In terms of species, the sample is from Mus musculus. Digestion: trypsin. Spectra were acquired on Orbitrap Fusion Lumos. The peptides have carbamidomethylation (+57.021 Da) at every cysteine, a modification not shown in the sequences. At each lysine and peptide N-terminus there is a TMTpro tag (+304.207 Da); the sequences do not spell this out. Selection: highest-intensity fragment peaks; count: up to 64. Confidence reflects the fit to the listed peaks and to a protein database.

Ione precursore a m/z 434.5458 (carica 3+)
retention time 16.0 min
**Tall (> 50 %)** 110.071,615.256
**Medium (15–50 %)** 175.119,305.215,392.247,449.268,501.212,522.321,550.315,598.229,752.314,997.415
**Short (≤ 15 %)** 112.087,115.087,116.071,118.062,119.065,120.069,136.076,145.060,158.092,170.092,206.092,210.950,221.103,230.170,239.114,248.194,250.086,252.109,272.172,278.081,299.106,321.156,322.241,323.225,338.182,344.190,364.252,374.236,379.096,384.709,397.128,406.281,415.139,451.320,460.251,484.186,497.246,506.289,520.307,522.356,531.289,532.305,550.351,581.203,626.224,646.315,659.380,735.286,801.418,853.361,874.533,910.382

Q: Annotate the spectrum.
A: 175.12 (y1+ +R); 338.18 (y2+ +Y); 501.21 (y3+ +M(diox)); 615.26 (y4+ +N); 752.31 (y5+ +H); 853.36 (y6+ +T); 910.38 (y7+ +G); 392.25 (b1+ +S); 449.27 (b2+ +G); 550.32 (b3+ +T); 344.19 (b4++ +H); 801.42 (b5+ +N); 158.09 (y1-NH3+); 321.16 (y2-NH3+); 484.19 (y3-NH3+); 598.23 (y4-NH3+); 735.29 (y5-NH3+); 532.31 (b3-H2O+); 364.25 (a1+); 522.32 (a3+); 221.10 (internal TH-H2O); 239.11 (internal TH); 250.09 (internal NM(diox)-CO); 252.11 (internal HN); 278.08 (internal NM(diox)); 415.14 (internal HNM(diox)); 110.07 (immonium H); 112.09 (immonium R-NH3); 136.08 (immonium Y); 305.22 (whole tag)

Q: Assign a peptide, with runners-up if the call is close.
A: SGTHNM(diox)YR
P(correct): 90%
Other contenders: none close

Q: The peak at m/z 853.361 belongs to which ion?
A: The peak at m/z 853.361 is assigned to y6+, which represents the last 6 residues (THNMYR), charge 1+.

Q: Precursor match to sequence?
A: That is an error of +0.1 ppm, since the calculated m/z is 434.5458.

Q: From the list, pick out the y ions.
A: y1, y2, y3, y4, y5, y6 and y7.